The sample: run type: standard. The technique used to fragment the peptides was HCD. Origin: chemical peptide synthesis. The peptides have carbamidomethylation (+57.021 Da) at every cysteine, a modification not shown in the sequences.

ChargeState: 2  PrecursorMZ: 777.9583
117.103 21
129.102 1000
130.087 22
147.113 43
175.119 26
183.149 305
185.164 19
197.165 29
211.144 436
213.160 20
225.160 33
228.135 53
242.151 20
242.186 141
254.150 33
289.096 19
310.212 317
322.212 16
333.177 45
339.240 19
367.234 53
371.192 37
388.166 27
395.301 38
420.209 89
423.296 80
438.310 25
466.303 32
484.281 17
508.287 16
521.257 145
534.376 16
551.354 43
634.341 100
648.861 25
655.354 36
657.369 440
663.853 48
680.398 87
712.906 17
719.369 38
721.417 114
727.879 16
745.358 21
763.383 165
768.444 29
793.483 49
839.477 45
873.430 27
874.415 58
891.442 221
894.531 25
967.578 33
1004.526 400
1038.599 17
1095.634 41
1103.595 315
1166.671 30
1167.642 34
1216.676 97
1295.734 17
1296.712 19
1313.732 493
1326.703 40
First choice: LKPLVLQEITSGEK
Estimated confidence: almost certain, 99%
Elemental formula: C70H123N17O22; Theoretical neutral mass: 1553.9029 Da; Mass error: -0.5 ppm; Matched intensity: 86%; Backbone bonds with an ion: 12 of 13; Measured neutral mass: 1553.902 Da; Stretches of unproven order: G12-E13
Fragment annotation: 129.102 -> y1-H2O, 1313.732 -> y12, 657.369 -> y12^2, 211.144 -> internal PL, 1004.526 -> y9, 310.212 -> internal PLV, 1103.595 -> y10, 183.149 -> internal PL-CO, 891.442 -> y8, 763.383 -> y7, 521.257 -> y5, 242.186 -> b2, 721.417 -> y13^2, 634.341 -> y6, 1216.676 -> y11, 420.209 -> y4, 680.398 -> internal PLVLQE, 423.296 -> internal PLVL, 874.415 -> y8-NH3, 333.177 -> y3, 551.354 -> internal PLVLQ, 147.113 -> y1, 371.192 -> internal LQE, 225.160 -> b2-NH3, 873.430 -> y8-H2O, 438.310 -> internal KPLV, 648.861 -> y12-NH3^2, 130.087 -> y1-NH3, 213.160 -> internal LV, 242.151 -> internal LQ, 339.240 -> b3, 1296.712 -> y12-NH3, 185.164 -> internal LV-CO, 712.906 -> y13-NH3^2, 322.212 -> b3-NH3